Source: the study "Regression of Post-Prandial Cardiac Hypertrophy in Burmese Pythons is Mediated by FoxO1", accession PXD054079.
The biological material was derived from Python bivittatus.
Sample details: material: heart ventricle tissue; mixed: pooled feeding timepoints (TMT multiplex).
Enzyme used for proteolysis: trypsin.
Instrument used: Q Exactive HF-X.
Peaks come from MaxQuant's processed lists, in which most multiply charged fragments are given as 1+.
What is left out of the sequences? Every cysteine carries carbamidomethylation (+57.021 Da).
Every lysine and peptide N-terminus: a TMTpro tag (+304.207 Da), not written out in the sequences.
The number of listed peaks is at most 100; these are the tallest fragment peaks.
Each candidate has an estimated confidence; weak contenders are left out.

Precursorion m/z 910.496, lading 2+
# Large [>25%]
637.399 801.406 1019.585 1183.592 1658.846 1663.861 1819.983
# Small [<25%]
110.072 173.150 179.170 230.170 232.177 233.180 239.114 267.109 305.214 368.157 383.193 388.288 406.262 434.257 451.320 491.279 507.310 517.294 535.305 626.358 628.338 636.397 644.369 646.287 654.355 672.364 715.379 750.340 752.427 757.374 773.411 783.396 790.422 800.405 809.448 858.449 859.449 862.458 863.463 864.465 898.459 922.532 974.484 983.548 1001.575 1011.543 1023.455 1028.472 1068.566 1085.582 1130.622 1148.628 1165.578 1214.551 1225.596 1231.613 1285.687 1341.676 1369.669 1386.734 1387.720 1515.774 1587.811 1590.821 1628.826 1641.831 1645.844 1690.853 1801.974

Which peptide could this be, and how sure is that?
- ETHEPLGDWK	99%

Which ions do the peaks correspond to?
m/z 451.320: y1
m/z 637.399: y2
m/z 752.427: y3
m/z 809.448: y4
m/z 922.532: y5
m/z 1019.585: y6
m/z 1148.628: y7
m/z 1285.687: y8
m/z 1386.734: y9
m/z 434.257: b1
m/z 535.305: b2
m/z 672.364: b3
m/z 801.406: b4
m/z 898.459: b5
m/z 1011.543: b6
m/z 1068.566: b7
m/z 1183.592: b8
m/z 1369.669: b9
m/z 1001.575: y6-18
m/z 1130.622: y7-18
m/z 517.294: b2-18
m/z 654.355: b3-18
m/z 783.396: b4-18
m/z 1165.578: b8-18
m/z 406.262: a1
m/z 507.310: a2
m/z 644.369: a3
m/z 773.411: a4
m/z 983.548: a6
m/z 1341.676: a9
m/z 1819.983: precursor
m/z 239.114: int TH
m/z 267.109: int HE
m/z 368.157: int THE
m/z 383.193: int PLGD
m/z 110.072: H immonium
m/z 305.214: intact tag

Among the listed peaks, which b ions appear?
b1, b2, b3, b4, b5, b6, b7, b8 and b9.